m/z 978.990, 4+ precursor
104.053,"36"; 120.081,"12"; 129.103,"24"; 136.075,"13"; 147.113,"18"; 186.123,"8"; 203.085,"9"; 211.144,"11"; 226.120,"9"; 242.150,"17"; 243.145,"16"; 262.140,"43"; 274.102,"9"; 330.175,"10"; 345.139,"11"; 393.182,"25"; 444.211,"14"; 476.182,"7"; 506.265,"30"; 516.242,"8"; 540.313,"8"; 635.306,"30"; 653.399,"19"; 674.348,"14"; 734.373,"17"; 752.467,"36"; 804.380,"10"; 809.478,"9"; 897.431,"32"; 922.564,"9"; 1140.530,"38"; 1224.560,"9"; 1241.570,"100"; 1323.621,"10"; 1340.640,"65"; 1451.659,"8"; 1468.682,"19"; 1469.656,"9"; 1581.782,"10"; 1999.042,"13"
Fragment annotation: y1+ +K = 147.113; y2+ +D = 262.140; y3+ +M = 393.182; y4+ +L = 506.265; y5+ +E = 635.306; y6+ +V = 734.373; y7+ +Y = 897.431; y9+ +NE = 1140.530; y10+ +T = 1241.570; y11+ +V = 1340.640; y12+ +Q = 1468.682; y13+ +L = 1581.782; b2+ +NK = 243.145; b3+ +S = 330.175; b5+ +PL = 540.313; b6+ +L = 653.399; b7+ +V = 752.467; b8+ +G = 809.478; b9+ +L = 922.564; b20+ = 1999.042; y1-H2O+ = 129.103; y10-NH3+ = 1224.560; y11-NH3+ = 1323.621; y12-NH3+ = 1451.659; b2-NH3+ = 226.120; int AM = 203.085; int PL = 211.144; int LQ = 242.150; int GDT = 274.102; int TNE = 345.139; int VTNE = 444.211; immonium M = 104.053; immonium F = 120.081; immonium Y = 136.075
Possible sequences:
1. NKSPLLVGLGDTFNVVASDAMAMLQVTNEYVELMDK	0.99
Mods: none
Explained intensity: 93%
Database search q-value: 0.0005
Observed mass: 3911.931 Da

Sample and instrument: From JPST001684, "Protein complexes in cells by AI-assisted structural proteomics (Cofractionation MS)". Source organism: Bacillus subtilis subsp. subtilis str. 168. Experimental condition: strain: 168. The protease used was trypsin. Spectrometer: Q Exactive.